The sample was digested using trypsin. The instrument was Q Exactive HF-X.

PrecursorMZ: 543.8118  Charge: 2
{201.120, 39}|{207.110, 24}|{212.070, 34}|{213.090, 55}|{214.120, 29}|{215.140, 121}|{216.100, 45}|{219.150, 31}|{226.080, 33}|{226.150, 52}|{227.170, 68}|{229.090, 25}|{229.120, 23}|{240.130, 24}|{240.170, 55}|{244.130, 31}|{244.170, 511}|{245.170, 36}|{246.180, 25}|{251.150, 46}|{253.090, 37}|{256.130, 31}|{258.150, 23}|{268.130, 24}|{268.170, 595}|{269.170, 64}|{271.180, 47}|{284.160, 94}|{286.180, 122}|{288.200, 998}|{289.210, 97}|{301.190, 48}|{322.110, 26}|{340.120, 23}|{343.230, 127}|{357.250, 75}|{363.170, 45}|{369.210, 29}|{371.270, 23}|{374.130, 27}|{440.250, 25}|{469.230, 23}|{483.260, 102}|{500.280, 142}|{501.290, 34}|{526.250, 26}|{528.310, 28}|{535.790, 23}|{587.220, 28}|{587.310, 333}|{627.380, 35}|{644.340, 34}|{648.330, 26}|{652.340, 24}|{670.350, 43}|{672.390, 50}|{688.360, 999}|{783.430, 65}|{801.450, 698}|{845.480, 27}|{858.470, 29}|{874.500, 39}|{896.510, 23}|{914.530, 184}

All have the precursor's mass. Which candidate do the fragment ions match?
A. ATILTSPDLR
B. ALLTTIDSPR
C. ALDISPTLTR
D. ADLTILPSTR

A, namely ATILTSPDLR.

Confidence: very strong
Matched peaks: [(688.360, "y(6)"), (288.200, "y(2)"), (801.450, "y(7)"), (268.170, "b(3)-H2O"), (587.310, "y(5)"), (914.530, "y(8)"), (500.280, "y(4)"), (286.180, "b(3)"), (215.140, "internal TI"), (483.260, "y(4)-NH3"), (783.430, "y(7)-H2O"), (271.180, "y(2)-NH3"), (670.350, "y(6)-H2O"), (896.510, "y(8)-H2O")]